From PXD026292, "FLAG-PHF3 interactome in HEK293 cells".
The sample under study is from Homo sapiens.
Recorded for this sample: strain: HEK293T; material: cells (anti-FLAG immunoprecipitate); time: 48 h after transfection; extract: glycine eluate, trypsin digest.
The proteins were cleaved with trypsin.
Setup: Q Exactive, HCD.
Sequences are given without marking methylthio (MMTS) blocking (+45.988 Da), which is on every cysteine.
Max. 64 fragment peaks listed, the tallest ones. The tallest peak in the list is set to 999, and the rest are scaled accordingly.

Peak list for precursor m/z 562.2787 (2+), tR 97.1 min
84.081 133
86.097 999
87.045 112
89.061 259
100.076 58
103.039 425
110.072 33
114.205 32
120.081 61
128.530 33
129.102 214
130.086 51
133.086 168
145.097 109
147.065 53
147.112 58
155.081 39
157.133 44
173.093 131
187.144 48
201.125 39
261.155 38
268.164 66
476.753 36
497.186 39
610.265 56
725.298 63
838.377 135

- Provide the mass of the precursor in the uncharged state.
  1122.543 Da; that is (m/z − 1.00728) times 2.

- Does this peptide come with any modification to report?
  No reportable modification.

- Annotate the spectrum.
  m/z 147.112: y_1 +K
m/z 261.155: y_2 +N
m/z 497.186: y_4 +SC
m/z 610.265: y_5 +L
m/z 725.298: y_6 +D
m/z 838.377: y_7 +L
m/z 173.093: b_2 +AT
m/z 129.102: y_1-H2O
m/z 130.086: y_1-NH3
m/z 155.081: b_2-H2O
m/z 268.164: b_3-H2O
m/z 145.097: a_2
m/z 201.125: internal LS
m/z 84.081: K-NH3 immonium
m/z 86.097: L/I immonium

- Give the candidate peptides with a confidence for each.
  1. ATILDLSCNK [0.99]

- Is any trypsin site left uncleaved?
  No.